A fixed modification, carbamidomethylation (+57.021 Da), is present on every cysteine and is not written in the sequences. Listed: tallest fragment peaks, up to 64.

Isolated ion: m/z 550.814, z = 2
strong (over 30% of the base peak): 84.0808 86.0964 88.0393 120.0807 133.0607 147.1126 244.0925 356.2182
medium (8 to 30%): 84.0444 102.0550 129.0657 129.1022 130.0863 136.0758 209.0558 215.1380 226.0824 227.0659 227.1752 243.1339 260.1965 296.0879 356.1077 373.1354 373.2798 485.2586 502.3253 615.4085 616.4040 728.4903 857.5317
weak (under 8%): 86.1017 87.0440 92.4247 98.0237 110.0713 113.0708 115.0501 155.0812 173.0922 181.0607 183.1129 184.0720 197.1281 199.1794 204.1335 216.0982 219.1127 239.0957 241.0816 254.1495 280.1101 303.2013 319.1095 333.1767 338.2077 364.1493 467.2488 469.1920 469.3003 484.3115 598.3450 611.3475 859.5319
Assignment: DQEILEILK - 0.99
PTMs: none
Calculated mass: 1099.6125 Da
Backbone bonds with an ion: 7 of 8
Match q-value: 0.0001
Neutral mass: 1099.613 Da
Order taken from the database: D1-Q2
Identified fragments: Imm-E-H2O = 84.0444 | Imm-K-NH3 = 84.0808 | Imm-L/I = 86.0964 | a1 = 88.0393 | Imm-E = 102.0550 | y1-H2O = 129.1022 | y1-NH3 = 130.0863 | y1 = 147.1126 | int. IL-CO = 199.1794 | int. EI-CO = 215.1380 | a2 = 216.0982 | b2-H2O = 226.0824 | b2-NH3 = 227.0659 | int. IL = 227.1752 | int. EI = 243.1339 | b2 = 244.0925 | y2 = 260.1965 | int. EIL-H2O = 338.2077 | b3-NH3 = 356.1077 | int. EIL = 356.2182 | b3 = 373.1354 | y3 = 373.2798 | b4-NH3 = 469.1920 | int. ILEI = 469.3003 | y4-H2O = 484.3115 | int. EILE = 485.2586 | y4 = 502.3253 | y5 = 615.4085 | y6 = 728.4903 | y7 = 857.5317

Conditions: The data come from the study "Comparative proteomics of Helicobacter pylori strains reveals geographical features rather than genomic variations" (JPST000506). enzyme=trypsin.